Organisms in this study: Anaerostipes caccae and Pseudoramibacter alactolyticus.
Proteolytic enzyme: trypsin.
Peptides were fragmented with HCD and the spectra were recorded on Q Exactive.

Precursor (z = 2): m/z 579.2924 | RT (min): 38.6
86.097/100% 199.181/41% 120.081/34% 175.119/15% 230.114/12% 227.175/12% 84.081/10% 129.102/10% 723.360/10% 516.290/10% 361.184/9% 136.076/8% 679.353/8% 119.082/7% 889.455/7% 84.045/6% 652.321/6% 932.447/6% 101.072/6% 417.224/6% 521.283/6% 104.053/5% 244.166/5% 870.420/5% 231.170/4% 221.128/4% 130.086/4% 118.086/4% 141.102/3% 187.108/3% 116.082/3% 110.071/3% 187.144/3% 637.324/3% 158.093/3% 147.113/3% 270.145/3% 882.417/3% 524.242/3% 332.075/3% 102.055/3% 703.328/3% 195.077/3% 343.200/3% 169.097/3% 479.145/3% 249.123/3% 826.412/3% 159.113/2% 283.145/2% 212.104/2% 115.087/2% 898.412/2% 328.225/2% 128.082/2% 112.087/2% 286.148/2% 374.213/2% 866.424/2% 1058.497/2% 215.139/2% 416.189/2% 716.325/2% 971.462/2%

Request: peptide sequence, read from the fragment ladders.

Converting the precursor at m/z 579.2924 (2+) to neutral mass gives 1156.570 Da.

y-ion ladder, read starting at the C-terminus, from H2O plus a proton (19.018):
y1 175.119: +156.101 = R
y ion 374.213: +199.094 = perhaps A + Q (order unknown)
y ion 521.283: +147.070 = F
y ion 652.321: +131.038 = M
y ion 723.360: +71.039 = A
y ion 870.420: +147.060 = F
y ion 971.462: +101.042 = T
y ion 1058.497: +87.035 = S
Last y ion to whole peptide (MH+): 99.08 = V

Sequence with mass gaps: VSTFAMF[gap 199.094]R.

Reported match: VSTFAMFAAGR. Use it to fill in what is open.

199.094 Da is AAG, whose residues add up to 199.096.
Calculated mass 1156.570 Da; observed 1156.570 Da.

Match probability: 99%
Peak annotations:
mz,ion
104.05,M immonium
112.09,R-17 immonium
120.08,F immonium
158.09,y1-17
159.11,a2
169.10,b2-18
175.12,y1
187.11,b2
270.15,b3-18
286.15,y3-17
374.21,y4
521.28,y5
652.32,y6
723.36,y7
870.42,y8
971.46,y9
1058.50,y10